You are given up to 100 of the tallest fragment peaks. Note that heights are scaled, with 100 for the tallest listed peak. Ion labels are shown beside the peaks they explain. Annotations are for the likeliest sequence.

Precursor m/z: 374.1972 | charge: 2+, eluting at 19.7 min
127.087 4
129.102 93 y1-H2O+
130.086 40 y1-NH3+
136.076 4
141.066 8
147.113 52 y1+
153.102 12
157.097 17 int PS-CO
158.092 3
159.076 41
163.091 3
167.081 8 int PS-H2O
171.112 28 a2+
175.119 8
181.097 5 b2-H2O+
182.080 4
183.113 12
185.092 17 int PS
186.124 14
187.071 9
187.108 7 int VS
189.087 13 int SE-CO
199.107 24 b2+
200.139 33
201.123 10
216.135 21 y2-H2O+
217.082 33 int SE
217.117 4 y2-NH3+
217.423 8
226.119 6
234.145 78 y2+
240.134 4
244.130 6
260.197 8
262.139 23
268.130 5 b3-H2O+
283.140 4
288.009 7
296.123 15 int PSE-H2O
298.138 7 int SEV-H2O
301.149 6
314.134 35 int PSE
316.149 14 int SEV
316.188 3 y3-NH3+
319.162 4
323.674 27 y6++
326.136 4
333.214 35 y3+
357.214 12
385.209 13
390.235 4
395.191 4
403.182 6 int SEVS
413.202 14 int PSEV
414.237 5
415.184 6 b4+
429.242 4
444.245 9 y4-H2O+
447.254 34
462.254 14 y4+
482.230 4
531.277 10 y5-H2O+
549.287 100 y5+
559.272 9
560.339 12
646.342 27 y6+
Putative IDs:
1. TPSEVSK | 0.99
PTMs: none
Molecular formula: C31H54N8O13
Calculated mass: 746.3810 Da
Bonds covered: 6 of 6
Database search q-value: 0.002
Peptide ends: one end was not made by the enzyme
Residues whose order the peaks leave open: none

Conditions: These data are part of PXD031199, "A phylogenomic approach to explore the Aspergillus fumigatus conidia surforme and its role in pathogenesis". Experimental condition: material: conidial surface peptides (trypsin shaving); medium: potato dextrose agar. Proteins were cut into peptides with trypsin. Note that the instrument was Q Exactive HF.